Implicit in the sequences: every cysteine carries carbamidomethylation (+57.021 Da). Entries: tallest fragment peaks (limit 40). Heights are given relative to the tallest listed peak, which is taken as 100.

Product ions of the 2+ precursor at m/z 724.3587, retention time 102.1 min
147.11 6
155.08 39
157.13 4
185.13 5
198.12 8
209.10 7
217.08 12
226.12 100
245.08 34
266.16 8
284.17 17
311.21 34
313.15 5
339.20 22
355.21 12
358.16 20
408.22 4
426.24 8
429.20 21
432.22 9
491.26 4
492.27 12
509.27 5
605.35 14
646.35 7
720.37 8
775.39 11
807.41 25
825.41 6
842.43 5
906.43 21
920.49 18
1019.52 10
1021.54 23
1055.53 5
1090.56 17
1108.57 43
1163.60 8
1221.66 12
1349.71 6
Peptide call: DEIAIMETINNGK (99%)
Mods: none
Matched intensity: 26%
Bonds covered: 8 of 12
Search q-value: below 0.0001
Source protein: 4-trimethylaminobutyraldehyde dehydrogenase (Aldh9a1, Q9JLJ3)
Measured neutral mass: 1446.703 Da
Stretches of unproven order: D1-E2, T8-I9, N10-G12
What each peak is: 147.11 [y1]; 217.08 [a2]; 245.08 [b2]; 358.16 [b3]; 429.20 [b4]; 432.22 [y4]; 646.35 [y6]; 775.39 [y7]; 906.43 [y8]; 1019.52 [y9]; 1090.56 [y10]

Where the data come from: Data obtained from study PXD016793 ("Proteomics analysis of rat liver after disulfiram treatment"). The specimen is from Rattus norvegicus. Sample details: strain: Sprague-Dawley; material: liver; treatment: disulfiram; dose: 100 mg/kg body weight; medium: standard diet; time: 12 weeks. Enzyme: trypsin. Which instrument and fragmentation? Q Exactive and HCD.